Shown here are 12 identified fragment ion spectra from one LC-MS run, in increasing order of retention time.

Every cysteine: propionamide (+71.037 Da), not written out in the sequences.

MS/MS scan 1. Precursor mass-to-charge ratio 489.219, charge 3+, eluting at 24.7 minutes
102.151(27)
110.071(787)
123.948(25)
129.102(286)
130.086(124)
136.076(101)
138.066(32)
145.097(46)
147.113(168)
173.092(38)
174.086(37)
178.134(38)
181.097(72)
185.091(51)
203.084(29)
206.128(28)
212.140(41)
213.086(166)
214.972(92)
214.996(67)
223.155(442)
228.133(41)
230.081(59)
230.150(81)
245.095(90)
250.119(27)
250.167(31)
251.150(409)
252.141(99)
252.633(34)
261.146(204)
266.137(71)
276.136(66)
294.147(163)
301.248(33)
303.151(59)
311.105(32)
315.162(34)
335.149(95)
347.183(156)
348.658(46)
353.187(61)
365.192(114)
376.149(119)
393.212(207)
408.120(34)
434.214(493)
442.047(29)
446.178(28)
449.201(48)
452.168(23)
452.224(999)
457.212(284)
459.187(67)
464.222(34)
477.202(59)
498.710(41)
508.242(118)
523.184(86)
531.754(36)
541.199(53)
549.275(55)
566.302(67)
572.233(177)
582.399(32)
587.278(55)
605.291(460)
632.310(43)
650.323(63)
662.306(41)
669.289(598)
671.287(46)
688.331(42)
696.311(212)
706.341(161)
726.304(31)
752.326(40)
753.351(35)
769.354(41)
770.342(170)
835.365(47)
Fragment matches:
H immonium	110.071
y1-H2O	129.102
y1-NH3	130.086
Y immonium	136.076
y1	147.113
int SP	185.091
int PD	213.086
a2	223.155
int IN	228.133
y2-CH4SO	230.150
int PM(+15.99)	245.095
b2	251.150
b5-H2O++	266.137
y2-H2O	276.136
y2	294.147
y5-CH4SO++	303.151
int YM(+15.99)	311.105
y5++	335.149
b3-H2O	347.183
b6++	348.658
b3	365.192
int PDY	376.149
y3-CH4SO	393.212
b4-H2O	434.214
b4	452.224
y3	457.212
y7++	459.187
y8-H2O++	498.710
y4-CH4SO	508.242
int PDYM(+15.99)	523.184
b5	549.275
y4	572.233
y5-CH4SO	605.291
b6-CH4SO	632.310
y5	669.289
b6	696.311
y6-CH4SO	706.341
y6-H2O	752.326
y6	770.342
Best hit: HINSPM(+15.99)TPDYM(+15.99)K (near certain, 99%)
Formula: C62H96N16O21S2

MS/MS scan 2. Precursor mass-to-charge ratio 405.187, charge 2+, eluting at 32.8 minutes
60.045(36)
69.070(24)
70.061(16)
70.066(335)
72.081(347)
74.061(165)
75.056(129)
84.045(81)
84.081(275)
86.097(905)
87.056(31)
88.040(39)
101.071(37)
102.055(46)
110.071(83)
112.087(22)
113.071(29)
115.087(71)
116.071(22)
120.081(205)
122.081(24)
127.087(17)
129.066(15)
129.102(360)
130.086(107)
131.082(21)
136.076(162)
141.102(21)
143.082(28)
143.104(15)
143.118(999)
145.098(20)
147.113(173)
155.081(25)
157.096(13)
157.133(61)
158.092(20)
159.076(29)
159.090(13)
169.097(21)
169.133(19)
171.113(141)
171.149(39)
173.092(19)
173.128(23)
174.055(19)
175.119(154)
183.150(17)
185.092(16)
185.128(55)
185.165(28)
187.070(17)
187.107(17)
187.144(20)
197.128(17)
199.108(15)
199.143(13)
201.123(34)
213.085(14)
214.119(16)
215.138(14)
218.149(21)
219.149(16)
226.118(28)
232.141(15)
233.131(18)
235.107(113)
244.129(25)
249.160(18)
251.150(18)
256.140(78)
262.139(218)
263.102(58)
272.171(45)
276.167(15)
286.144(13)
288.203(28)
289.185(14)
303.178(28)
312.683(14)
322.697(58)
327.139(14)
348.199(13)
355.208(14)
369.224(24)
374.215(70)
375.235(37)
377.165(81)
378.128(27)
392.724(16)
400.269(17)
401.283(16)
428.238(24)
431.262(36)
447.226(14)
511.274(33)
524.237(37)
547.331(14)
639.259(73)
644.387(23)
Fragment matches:
K-NH3 immonium	84.081
L/I immonium	86.097
D immonium	88.040
F immonium	120.081
y1-H2O	129.102
y1-NH3	130.086
a2	143.118
y1	147.113
b2	171.113
int DF-CO	235.107
y2-H2O	244.129
y2	262.139
int DF	263.102
b3	286.144
y3	377.165
int DFD	378.128
y4	524.237
y5	639.259
Best hit: GIDFDDK (near certain, 98%)
Formula: C35H52N8O14

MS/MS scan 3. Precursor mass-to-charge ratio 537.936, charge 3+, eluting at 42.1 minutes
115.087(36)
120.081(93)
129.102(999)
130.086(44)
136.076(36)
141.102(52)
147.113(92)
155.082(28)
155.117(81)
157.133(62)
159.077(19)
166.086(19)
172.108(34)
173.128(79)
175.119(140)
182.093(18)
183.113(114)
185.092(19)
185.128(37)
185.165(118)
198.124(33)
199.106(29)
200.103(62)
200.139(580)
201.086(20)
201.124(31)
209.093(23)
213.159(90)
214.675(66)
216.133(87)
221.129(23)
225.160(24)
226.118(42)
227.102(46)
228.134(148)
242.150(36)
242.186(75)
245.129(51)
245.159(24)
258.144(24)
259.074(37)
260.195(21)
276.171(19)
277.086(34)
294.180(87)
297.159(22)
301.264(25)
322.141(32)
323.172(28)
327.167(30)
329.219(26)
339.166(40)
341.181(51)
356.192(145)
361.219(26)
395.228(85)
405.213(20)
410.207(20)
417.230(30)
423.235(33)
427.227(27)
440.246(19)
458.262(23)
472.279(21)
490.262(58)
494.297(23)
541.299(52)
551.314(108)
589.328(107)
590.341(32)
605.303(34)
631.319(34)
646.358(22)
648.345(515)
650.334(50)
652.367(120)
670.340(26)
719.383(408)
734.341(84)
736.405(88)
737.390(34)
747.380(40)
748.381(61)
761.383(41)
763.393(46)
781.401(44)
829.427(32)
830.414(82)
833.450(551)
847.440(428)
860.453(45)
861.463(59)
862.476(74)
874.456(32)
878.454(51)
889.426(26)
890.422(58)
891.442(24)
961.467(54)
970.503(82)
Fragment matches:
F immonium	120.081
y1-H2O	129.102
y1-NH3	130.086
y1	147.113
b2-H2O	198.124
b2-NH3	199.106
b2	216.133
y2-H2O	276.171
y2	294.180
b3	329.219
y3	395.228
b4-H2O	440.246
b4	458.262
y4	494.297
b5-CH4SO	541.299
y5	551.314
b5	605.303
y6	652.367
b6-CH4SO	670.340
b6	734.341
y7-H2O	763.393
y7	781.401
y8-H2O	860.453
y8	878.454
Best hit: SKIEM(+15.99)EPETGVTFK (very likely, 90%)
Formula: C70H114N16O25S

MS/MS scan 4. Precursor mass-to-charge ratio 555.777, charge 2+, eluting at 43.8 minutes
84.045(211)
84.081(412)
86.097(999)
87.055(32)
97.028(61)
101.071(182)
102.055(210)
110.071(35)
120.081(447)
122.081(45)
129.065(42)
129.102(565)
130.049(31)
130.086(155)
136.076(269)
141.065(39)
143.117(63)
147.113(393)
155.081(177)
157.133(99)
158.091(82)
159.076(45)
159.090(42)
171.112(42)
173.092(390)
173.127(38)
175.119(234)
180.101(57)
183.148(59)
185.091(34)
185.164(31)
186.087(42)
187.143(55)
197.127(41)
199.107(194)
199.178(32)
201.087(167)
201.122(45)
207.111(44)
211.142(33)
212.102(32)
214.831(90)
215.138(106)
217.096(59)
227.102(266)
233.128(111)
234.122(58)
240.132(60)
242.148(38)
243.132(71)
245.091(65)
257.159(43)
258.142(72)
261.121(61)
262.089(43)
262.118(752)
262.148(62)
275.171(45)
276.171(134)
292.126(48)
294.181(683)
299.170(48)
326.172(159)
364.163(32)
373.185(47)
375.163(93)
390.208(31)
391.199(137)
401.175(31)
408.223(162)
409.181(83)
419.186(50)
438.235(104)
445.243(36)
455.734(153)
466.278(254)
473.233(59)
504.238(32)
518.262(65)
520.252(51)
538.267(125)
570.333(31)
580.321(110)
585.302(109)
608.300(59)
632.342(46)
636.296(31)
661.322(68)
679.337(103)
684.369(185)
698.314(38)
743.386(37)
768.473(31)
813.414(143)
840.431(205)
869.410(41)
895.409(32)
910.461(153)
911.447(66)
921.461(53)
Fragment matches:
E-H2O immonium	84.045
K-NH3 immonium	84.081
Q immonium	101.071
E immonium	102.055
F immonium	120.081
y1-H2O	129.102
y1-NH3	130.086
Y immonium	136.076
y1	147.113
a2	173.092
b2	201.087
y2-H2O	257.159
y2-NH3	258.142
y2	275.171
int PEV	326.172
y3	438.235
y7++	455.734
y8++	520.252
int VFYQ	538.267
y4	585.302
y5	684.369
y6	813.414
y7	910.461
Best hit: AEPEVFYQK (near certain, 99%)
Formula: C52H75N11O16

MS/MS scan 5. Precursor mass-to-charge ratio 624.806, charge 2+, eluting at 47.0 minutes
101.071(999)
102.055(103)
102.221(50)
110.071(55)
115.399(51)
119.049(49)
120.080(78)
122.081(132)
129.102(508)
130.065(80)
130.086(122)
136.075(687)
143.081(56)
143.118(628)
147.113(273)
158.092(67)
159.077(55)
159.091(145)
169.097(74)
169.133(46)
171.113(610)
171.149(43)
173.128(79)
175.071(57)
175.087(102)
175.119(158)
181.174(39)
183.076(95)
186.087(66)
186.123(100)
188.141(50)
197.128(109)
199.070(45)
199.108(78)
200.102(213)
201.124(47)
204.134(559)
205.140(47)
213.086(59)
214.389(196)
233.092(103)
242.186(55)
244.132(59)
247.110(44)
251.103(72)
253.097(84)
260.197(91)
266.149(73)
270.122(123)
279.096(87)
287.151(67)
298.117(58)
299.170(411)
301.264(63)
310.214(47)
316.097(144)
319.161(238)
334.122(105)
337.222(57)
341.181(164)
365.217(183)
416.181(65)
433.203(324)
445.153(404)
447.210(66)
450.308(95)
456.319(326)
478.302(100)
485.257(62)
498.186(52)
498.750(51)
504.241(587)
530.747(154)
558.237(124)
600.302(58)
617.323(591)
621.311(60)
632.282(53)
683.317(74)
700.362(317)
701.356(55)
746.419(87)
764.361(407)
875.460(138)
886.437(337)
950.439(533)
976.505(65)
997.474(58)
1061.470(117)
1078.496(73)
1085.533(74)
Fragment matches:
Q immonium	101.071
y1-H2O	129.102
y1-NH3	130.086
a2	143.118
y1	147.113
int AN-CO	158.092
W immonium	159.091
b2	171.113
int AN	186.087
y2-H2O	186.123
int AQ	200.102
y2	204.134
b3	299.170
y3	319.161
int WM(+15.99)	334.122
y4-NH3	416.181
y4	433.203
y5	504.241
y9-H2O++	530.747
y6-NH3	600.302
y6	617.323
b5	632.282
y7-CH4SO	700.362
y7	764.361
y8-CH4SO	886.437
y8	950.439
y9-NH3	1061.470
y9	1078.496
y10-CH4SO	1085.533
Best hit: VAQWM(+15.99)LANDGK (near certain, 99%)
Formula: C54H85N15O17S

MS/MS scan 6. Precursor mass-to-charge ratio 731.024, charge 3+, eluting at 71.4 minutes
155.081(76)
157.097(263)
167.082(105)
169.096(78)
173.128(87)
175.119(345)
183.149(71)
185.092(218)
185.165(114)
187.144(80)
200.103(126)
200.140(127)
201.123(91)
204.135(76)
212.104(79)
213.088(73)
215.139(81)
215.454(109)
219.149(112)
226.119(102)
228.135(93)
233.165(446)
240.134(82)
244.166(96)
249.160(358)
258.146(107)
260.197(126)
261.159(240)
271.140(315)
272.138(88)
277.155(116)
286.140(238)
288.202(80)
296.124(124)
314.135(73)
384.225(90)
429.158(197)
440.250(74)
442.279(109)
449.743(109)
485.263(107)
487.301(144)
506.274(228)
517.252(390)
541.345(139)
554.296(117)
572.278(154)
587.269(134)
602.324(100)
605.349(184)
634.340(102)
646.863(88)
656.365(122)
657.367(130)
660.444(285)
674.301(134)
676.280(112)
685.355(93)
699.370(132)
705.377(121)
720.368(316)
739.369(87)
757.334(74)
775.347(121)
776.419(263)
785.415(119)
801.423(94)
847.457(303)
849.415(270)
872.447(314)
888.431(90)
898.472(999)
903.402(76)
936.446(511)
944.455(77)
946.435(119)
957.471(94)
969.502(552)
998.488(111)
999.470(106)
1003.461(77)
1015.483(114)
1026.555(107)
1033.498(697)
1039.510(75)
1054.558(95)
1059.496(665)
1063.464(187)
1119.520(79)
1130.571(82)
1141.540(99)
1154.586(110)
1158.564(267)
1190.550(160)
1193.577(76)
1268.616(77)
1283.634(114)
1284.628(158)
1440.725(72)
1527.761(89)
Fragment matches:
b2	157.097
y1	175.119
b3	271.140
int DVA	286.140
y2	288.202
int PSE-H2O	296.124
int PSE	314.135
b4	384.225
int PSED	429.158
y4-CH4SO	442.279
y4	506.274
y9++	517.252
y5-CH4SO	541.345
b6-H2O	554.296
y5	605.349
y6	720.368
y7-CH4SO	785.415
y7	849.415
y8-CH4SO	872.447
y8	936.446
y9-CH4SO	969.502
y9-H2O	1015.483
y9	1033.498
b10	1059.496
a11	1130.571
b11-NH3	1141.540
b11	1158.564
Best hit: GVNLTSKDEDVPSEDVAM(+15.99)LR (near certain, 99%)
Formula: C90H151N25O36S

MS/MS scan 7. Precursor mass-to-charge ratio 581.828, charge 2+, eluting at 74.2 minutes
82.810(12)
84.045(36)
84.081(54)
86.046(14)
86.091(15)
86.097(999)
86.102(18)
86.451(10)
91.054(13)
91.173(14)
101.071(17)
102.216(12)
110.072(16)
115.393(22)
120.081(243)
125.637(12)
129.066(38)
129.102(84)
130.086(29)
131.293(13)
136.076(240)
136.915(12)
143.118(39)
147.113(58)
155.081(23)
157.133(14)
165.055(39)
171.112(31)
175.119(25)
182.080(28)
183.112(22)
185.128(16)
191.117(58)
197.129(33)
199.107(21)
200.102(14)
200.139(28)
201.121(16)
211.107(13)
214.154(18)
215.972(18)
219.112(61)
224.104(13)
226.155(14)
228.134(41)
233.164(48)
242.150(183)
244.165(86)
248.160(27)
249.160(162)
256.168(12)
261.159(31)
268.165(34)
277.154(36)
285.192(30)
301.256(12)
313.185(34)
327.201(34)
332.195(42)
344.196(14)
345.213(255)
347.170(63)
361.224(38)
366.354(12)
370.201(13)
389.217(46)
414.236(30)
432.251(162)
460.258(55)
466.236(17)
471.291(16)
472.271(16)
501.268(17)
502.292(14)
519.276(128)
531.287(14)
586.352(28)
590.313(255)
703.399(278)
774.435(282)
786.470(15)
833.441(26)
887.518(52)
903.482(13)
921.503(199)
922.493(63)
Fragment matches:
K-NH3 immonium	84.081
L/I immonium	86.097
a2	101.071
F immonium	120.081
b2	129.066
y1-H2O	129.102
y1-NH3	130.086
int GI-CO	143.118
y1	147.113
int AI-CO	157.133
int GI	171.112
int AI	185.128
int FA-CO	191.117
int PT	199.107
a3	214.154
int FA	219.112
int IF-CO	233.164
b3	242.150
y2	248.160
int AIA	256.168
int IF	261.159
y3-H2O	327.201
int IFA	332.195
y3	345.213
a4	361.224
b4	389.217
y4-H2O	414.236
b5	460.258
y5-H2O	501.268
y5	519.276
y6	590.313
y7	703.399
y8	774.435
y9	921.503
Best hit: AGIFAIASSPTK (near certain, 99%)
Formula: C53H87N13O16

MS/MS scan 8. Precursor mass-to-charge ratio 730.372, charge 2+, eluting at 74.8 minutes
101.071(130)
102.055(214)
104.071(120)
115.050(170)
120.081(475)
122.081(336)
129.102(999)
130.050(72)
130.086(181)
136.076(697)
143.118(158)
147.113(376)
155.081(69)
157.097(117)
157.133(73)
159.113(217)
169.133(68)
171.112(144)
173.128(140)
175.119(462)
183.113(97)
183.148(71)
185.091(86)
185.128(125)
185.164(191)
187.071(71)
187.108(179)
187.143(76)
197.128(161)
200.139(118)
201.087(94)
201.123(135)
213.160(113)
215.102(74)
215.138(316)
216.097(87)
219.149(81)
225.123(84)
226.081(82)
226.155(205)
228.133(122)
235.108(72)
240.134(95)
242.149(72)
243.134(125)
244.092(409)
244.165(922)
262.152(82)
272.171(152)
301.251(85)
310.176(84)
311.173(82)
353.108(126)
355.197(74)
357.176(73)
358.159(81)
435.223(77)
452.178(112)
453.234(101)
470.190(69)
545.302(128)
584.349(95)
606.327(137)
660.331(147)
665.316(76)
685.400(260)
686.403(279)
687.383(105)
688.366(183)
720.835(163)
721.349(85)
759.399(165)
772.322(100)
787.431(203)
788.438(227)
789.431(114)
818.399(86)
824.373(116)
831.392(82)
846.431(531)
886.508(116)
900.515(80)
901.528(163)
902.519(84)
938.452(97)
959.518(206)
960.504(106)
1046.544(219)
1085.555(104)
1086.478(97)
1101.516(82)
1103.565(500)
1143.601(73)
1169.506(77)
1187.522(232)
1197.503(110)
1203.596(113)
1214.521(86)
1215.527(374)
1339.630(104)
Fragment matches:
E immonium	102.055
b2	115.050
y1	175.119
a3	216.097
b3-H2O	226.081
b3	244.092
b4	357.176
y5	545.302
y6	660.331
y7	759.399
y8	846.431
y9	959.518
y10	1046.544
y11-H2O	1085.555
y11	1103.565
Best hit: GGELGSLSVDEAVAR (near certain, 99%)
Formula: C60H102N18O24

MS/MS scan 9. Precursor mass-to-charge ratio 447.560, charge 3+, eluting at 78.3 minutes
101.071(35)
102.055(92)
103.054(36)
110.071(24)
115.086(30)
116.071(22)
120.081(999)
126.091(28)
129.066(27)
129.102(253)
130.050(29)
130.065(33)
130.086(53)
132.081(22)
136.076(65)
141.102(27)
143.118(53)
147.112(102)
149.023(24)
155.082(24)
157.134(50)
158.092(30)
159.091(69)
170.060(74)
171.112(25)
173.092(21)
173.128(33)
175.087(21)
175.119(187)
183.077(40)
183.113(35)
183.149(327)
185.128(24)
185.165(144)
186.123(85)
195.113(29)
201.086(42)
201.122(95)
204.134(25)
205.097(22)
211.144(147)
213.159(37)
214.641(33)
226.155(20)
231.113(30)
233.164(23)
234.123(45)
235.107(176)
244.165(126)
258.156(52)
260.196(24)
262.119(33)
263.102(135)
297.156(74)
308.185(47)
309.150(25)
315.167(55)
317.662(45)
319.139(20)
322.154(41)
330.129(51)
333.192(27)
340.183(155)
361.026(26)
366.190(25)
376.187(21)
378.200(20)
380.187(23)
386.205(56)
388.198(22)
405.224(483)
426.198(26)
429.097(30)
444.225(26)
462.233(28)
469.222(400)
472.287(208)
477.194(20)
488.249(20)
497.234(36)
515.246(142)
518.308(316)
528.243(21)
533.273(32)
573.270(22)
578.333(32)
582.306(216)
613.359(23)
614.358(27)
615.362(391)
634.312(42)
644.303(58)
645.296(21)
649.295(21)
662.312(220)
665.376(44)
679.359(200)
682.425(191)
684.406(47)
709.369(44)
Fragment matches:
E immonium	102.055
F immonium	120.081
y1-NH3	158.092
y1	175.119
b2	186.123
y2-CH4SO	258.156
b3-H2O	297.156
y5-CH4SO++	308.185
b3	315.167
y2	322.154
int EAE	330.129
y5++	340.183
b7++	380.187
b4	386.205
y3-CH4SO	405.224
y3	469.222
int EAEF	477.194
b5-H2O	497.234
b5	515.246
y4-CH4SO	518.308
y4	582.306
y5-CH4SO	615.362
b6-H2O	644.303
b6	662.312
y5	679.359
Best hit: GKEAEFPLFM(+15.99)R (near certain, 99%)
Formula: C61H93N15O17S

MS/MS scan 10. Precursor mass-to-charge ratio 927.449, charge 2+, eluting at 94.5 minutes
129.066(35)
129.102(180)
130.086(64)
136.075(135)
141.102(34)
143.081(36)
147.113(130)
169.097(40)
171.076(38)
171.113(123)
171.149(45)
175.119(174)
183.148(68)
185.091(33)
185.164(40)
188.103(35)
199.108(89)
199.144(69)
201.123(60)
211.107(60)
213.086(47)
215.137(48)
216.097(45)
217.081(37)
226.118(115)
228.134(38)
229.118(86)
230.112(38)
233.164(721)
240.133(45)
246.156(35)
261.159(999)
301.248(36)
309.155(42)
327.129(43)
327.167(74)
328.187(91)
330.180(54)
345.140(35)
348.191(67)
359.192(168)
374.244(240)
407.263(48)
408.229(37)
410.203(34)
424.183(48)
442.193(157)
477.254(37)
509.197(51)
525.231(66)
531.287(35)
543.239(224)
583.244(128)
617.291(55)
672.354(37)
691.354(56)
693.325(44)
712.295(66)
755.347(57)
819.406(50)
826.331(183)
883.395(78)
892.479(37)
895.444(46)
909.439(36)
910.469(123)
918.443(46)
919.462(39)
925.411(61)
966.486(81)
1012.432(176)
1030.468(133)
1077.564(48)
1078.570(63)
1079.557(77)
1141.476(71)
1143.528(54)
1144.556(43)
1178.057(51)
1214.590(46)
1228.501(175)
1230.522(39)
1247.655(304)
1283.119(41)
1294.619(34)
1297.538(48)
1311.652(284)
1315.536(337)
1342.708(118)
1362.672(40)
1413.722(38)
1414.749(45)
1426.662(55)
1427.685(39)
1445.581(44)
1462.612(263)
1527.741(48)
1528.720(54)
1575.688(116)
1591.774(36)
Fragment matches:
a2	171.113
y1	175.119
b2	199.108
y2	246.156
b3-H2O	309.155
b3	327.167
b4-H2O	410.203
b5-H2O	525.231
b5	543.239
y7-CH4SO	691.354
b7-H2O	693.325
y7	755.347
y15-H2O++	819.406
y8	883.395
parent-CH4SO++	895.444
parent-H2O++	918.443
y9	1030.468
y10-CH4SO	1079.557
y11	1214.590
y12-CH4SO	1247.655
y12-NH3	1294.619
y12	1311.652
y13-CH4SO	1362.672
y13	1426.662
y14	1527.741
y15-CH4SO	1591.774
Best hit: TPQTDPALFQSAM(+15.99)GFAR (near certain, 99%)
Formula: C81H124N22O26S

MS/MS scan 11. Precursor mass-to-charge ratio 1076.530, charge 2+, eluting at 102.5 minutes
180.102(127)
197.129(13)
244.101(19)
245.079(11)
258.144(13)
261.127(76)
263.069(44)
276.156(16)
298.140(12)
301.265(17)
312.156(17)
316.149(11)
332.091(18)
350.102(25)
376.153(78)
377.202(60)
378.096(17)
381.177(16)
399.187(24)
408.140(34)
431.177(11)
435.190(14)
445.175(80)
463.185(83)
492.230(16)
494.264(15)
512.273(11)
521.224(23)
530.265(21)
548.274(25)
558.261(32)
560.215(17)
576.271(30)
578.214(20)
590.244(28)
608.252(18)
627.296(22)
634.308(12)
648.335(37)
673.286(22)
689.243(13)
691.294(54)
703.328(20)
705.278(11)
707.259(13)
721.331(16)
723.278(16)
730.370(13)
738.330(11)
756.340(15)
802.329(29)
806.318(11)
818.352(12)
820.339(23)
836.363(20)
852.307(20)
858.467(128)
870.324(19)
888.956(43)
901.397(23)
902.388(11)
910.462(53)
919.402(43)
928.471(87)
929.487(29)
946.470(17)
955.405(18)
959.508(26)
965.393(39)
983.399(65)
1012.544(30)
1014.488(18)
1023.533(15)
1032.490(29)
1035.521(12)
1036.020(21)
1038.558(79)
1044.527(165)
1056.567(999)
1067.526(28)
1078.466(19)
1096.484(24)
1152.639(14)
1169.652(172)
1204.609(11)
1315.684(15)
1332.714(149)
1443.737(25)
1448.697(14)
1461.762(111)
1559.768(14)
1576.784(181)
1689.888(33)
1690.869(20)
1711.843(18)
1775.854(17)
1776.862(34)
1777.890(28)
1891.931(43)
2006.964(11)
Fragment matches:
b2-CH4SO	197.129
int DE	245.079
y2-H2O	258.144
b2	261.127
int M(+15.99)D	263.069
y2	276.156
int DSI-H2O	298.140
b3-CH4SO	312.156
int DSI	316.149
int M(+15.99)DS-H2O	332.091
int M(+15.99)DS	350.102
b3	376.153
y3	377.202
b4-CH4SO	399.187
int DEY	408.140
int DSID	431.177
a4	435.190
b4-H2O	445.175
b4	463.185
y4	492.230
b5-CH4SO	512.273
int IDEY	521.224
a5	548.274
b5-H2O	558.261
b5	576.271
b6-CH4SO	627.296
y5	648.335
b6-H2O	673.286
b6	691.294
b7-CH4SO	756.340
b7-H2O	802.329
b7	820.339
y7	858.467
y15++	888.956
b8-CH4SO	919.402
y16++	946.470
a8	955.405
y8	959.508
b8-H2O	965.393
b8	983.399
b9-CH4SO	1032.490
y9-H2O	1038.558
parent-CH4SO++	1044.527
y9	1056.567
parent-H2O++	1067.526
b9-H2O	1078.466
b9	1096.484
y10	1169.652
y11-NH3	1315.684
y11	1332.714
y12-H2O	1443.737
y12	1461.762
y13-NH3	1559.768
y13	1576.784
b15-CH4SO	1711.843
b15	1775.854
b15 isotope	1776.862
y16	1891.931
Best hit: LM(+15.99)DSIDEYIPTPIRDTEK (near certain, 99%)
Formula: C93H150N22O34S

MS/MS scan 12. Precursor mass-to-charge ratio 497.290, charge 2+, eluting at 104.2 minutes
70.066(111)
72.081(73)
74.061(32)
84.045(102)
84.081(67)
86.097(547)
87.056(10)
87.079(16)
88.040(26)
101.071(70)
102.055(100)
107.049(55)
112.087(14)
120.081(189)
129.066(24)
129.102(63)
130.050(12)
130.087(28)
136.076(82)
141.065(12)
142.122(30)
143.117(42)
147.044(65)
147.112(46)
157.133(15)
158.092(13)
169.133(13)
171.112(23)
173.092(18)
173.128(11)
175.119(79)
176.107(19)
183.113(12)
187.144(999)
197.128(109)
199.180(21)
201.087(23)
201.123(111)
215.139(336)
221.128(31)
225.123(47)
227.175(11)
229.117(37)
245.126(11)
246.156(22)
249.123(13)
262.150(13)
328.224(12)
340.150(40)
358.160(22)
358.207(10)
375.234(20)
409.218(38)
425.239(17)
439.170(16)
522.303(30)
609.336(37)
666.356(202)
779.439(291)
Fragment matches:
a1	74.061
L/I immonium	86.097
R-NH3 immonium	112.087
F immonium	120.081
int LG-CO	143.117
y1-NH3	158.092
int LG	171.112
int LS-CO	173.128
y1	175.119
int LS-H2O	183.113
a2	187.144
b2-H2O	197.128
int IL-CO	199.180
int LS	201.123
b2	215.139
int IL	227.175
y2-NH3	245.126
y2	262.150
b3	328.224
y3-NH3	358.207
y3	375.234
y4	522.303
y5	609.336
y6	666.356
y7	779.439
Best hit: TILGSFLSR (near certain, 99%)
Formula: C45H76N12O13

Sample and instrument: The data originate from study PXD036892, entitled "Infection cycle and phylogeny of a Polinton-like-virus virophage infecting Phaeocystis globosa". Viral lysates: SDS lysis, SDS-PAGE and in-gel trypsin digestion, 60 min gradient. Cells: SDS lysis, bead beating and sonication, S-Trap in-solution trypsin digestion, 120 min gradient. Nano-LC-MS/MS on Q Exactive Plus or HF, positive mode, data-dependent HCD. The sample: method: Q Exactive HF. enzyme=trypsin. Dissociation method: HCD.